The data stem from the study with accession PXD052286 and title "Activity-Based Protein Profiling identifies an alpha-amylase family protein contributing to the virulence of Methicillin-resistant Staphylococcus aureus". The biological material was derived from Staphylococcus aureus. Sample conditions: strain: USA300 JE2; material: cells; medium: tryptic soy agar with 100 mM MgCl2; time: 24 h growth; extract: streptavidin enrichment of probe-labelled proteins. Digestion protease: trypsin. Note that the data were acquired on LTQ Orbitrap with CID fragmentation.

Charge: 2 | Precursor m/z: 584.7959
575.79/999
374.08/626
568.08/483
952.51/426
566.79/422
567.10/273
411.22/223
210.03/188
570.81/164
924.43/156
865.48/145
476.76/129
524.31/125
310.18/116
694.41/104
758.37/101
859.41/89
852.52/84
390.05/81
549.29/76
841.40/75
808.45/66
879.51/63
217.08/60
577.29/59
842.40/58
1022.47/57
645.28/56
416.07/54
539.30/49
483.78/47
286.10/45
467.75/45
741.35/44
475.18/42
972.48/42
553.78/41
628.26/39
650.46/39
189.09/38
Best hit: DTSGNGLLTYK
Assignment confidence: 99%
Modified residues: none; Chemical formula: C50H81N13O19; Error: +0.1 ppm; Intensity explained: 50%; From protein: Pyruvate carboxylase (pycA, A0A0H3JRU9); Residues: 744-754; Precursor neutral mass: 1167.577 Da; Cleavage: one end was not made by the enzyme; Order taken from the database: D1-T2, G6-L7
Assignments:
y2	310.18
y3	411.22
y4	524.31
y6	694.41
y7	808.45
y8	865.48
y9	952.51
y9^2	476.76
b2	217.08
b5	475.18
b7	645.28
b8	758.37
b9	859.41
b10	1022.47
y9-H2O^2	467.75
b3-H2O	286.10
b7-NH3	628.26
b8-NH3	741.35
b9-H2O	841.40
a2	189.09
parent-H2O^2	575.79